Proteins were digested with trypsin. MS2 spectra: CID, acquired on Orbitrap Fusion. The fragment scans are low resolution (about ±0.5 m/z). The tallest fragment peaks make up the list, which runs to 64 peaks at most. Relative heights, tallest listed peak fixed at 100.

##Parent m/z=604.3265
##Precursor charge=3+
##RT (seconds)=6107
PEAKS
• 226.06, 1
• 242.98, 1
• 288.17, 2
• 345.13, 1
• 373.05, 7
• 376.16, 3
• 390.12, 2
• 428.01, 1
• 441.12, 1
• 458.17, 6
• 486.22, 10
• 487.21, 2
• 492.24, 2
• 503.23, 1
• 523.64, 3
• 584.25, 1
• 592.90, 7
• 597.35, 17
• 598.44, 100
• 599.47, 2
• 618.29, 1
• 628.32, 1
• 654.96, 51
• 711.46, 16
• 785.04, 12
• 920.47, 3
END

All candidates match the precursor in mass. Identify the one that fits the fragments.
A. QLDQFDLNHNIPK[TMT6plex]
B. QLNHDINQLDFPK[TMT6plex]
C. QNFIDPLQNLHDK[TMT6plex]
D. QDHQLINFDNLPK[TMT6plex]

(C)
Matched b and y ion counts: 2 for A, 2 for B, 12 for C and 1 for D.

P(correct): 0.99
Fragment annotation: 373.05 -> b3-NH3, 376.16 -> y1, 390.12 -> b3, 486.22 -> b4-NH3, 487.21 -> b4-NH3 M+1, 503.23 -> b4, 523.64 -> y11 3+, 597.35 -> y8 2+, 598.44 -> precursor-H2O 3+, 628.32 -> y3, 654.96 -> y9 2+, 711.46 -> y10 2+, 785.04 -> y11 2+